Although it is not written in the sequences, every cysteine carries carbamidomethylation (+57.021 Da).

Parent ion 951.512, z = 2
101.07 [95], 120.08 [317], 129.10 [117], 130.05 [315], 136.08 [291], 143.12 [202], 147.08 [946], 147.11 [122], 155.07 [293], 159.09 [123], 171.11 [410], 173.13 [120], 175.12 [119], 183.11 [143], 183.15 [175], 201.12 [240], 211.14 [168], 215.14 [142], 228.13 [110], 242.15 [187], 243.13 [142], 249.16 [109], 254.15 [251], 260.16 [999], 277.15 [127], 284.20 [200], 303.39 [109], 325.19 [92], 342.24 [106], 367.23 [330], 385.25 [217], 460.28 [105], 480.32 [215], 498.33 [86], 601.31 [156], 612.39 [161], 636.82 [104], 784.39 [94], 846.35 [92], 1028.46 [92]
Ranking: {"AVLTIDETGTEAAAVTVLQ": 0.90}
PTMs: none
Molecular formula: C82H140N20O31
Calculated mass: 1900.9993 Da
Share of listed intensity explained: 60%
Bonds covered: 7 of 18
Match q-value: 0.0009
From protein: Alpha-1-antitrypsin 1-1 (Serpina1a, P07758)
Protein's organism: Mus musculus
Precursor neutral mass: 1901.009 Da
Cleavage: one end was not made by the enzyme
Residues the ladder does not order: A1-V2, D6-V15, T16-V17
Peaks accounted for:
101.07 [95] Imm-Q, 120.08 [317] ?, 129.10 [117] ?, 130.05 [315] y1-NH3, 136.08 [291] ?, 143.12 [202] a2, 147.08 [946] y1, 147.11 [122] ?, 155.07 [293] ?, 159.09 [123] ?, 171.11 [410] b2, 173.13 [120] internal-VT-CO, 175.12 [119] ?, 183.11 [143] internal-VT-H2O, 183.15 [175] ?, 201.12 [240] internal-VT, 211.14 [168] ?, 215.14 [142] internal-LT, 228.13 [110] ?, 242.15 [187] y2-H2O, 243.13 [142] y2-NH3, 249.16 [109] ?, 254.15 [251] ?, 260.16 [999] y2, 277.15 [127] ?, 284.20 [200] b3, 303.39 [109] ?, 325.19 [92] ?, 342.24 [106] ?, 367.23 [330] b4-H2O, 385.25 [217] b4, 460.28 [105] y4, 480.32 [215] b5-H2O, 498.33 [86] b5, 601.31 [156] ?, 612.39 [161] ?, 636.82 [104] ?, 784.39 [94] ?, 846.35 [92] ?, 1028.46 [92] ?

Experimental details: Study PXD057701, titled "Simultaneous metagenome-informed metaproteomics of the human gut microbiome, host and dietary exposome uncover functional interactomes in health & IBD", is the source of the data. Species listed for the study: Homo sapiens and Mus musculus. Stool lysed in 5% SDS, S-trap tryptic digestion, Oasis HLB cleanup; nanoUPLC HSS T3 C18, 155 min gradient; Q Exactive HF-X data-dependent Top10 label-free acquisition. Enzyme used for proteolysis: trypsin. The technique used to fragment the peptides was HCD.